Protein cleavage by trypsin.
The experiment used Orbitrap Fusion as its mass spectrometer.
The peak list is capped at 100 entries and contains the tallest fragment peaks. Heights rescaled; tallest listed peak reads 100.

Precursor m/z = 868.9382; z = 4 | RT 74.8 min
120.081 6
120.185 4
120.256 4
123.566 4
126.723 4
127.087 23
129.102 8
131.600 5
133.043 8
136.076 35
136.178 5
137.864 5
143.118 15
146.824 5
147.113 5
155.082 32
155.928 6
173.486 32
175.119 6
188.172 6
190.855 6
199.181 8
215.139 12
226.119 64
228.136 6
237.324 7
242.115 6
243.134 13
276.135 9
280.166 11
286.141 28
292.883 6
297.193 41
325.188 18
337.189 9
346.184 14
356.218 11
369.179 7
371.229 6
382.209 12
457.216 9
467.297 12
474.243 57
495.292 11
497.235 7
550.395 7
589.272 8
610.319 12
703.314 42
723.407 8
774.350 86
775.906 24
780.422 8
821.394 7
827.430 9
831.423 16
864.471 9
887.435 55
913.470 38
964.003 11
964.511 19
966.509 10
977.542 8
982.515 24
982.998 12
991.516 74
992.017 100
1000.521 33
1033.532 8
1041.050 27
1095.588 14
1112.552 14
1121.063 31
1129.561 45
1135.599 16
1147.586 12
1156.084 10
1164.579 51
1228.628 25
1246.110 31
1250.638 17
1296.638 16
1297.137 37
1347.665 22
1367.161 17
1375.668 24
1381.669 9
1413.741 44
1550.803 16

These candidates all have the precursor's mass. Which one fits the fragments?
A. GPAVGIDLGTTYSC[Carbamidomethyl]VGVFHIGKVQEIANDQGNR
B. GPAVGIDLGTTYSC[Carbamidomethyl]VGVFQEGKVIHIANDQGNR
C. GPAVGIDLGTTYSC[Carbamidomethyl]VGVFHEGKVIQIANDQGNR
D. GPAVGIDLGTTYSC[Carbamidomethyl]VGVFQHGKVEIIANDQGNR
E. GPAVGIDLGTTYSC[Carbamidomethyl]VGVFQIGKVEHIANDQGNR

Answer: D, GPAVGIDLGTTYSC[Carbamidomethyl]VGVFQHGKVEIIANDQGNR.

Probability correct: 0.99
Fragment ions: 120.081 (imm. F), 127.087 (a2), 133.043 (imm. C(cam)), 136.076 (imm. Y), 155.082 (b2), 175.119 (y1), 215.139 (EI-CO internal), 226.119 (b3), 228.136 (AVG internal), 243.134 (EI internal), 276.135 (FQ internal), 286.141 (GID internal), 297.193 (a4), 325.188 (b4), 346.184 (y3), 356.218 (EII internal), 382.209 (b5), 457.216 (y4-NH3), 467.297 (a6), 474.243 (y4), 495.292 (b6), 589.272 (y5), 610.319 (b7), 703.314 (y6), 723.407 (b8), 774.350 (y7), 775.906 (y14²⁺), 780.422 (b9), 831.423 (y15-NH3²⁺), 887.435 (y8), 913.470 (y16²⁺), 964.511 (b11-H2O), 982.515 (b11), 982.998 (y18-NH3²⁺), 991.516 (y18²⁺), 992.017 (y18²⁺ isotope), 1000.521 (y9), 1041.050 (y19²⁺), 1121.063 (y20²⁺), 1129.561 (y10), 1164.579 (y21²⁺), 1228.628 (y11), 1246.110 (y22²⁺), 1296.638 (y23²⁺), 1297.137 (y23²⁺ isotope), 1367.161 (y25-NH3²⁺), 1375.668 (y25²⁺), 1413.741 (y13), 1550.803 (y14)